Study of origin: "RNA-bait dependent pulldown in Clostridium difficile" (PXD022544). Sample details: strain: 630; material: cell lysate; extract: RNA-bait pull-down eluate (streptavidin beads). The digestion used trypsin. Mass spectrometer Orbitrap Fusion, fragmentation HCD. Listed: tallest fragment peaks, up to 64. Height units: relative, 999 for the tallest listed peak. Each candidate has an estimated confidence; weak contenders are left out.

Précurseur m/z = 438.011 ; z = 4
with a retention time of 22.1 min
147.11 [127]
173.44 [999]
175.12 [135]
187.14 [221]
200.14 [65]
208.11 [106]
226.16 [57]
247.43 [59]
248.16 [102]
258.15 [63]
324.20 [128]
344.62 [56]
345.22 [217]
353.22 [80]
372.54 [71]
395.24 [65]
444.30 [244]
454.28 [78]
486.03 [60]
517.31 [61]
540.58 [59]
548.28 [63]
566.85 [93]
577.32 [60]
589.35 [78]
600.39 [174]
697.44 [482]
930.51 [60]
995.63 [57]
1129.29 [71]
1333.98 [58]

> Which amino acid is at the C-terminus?
R = arginine.

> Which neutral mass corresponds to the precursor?
A neutral mass of 1748.015 Da follows from (m/z − 1.00728) × 4.

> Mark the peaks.
175.12 y1; 345.22 y3; 353.22 int PGVV; 444.30 y4; 454.28 y13(3+); 566.85 y11(2+); 600.39 y6; 697.44 y7; 995.63 y10

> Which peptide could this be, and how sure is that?
IKM(ox)DLHVAKPGVVIGR (high, 99%)

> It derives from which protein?
Small ribosomal subunit protein uS3 (rpsC, Q18CG5), residues 65 to 80.

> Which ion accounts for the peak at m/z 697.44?
At m/z 697.44 the ion is y7, which denotes the last 7 residues (PGVVIGR), charge 1+.

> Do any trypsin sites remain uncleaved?
The sequence shows 1: after K2.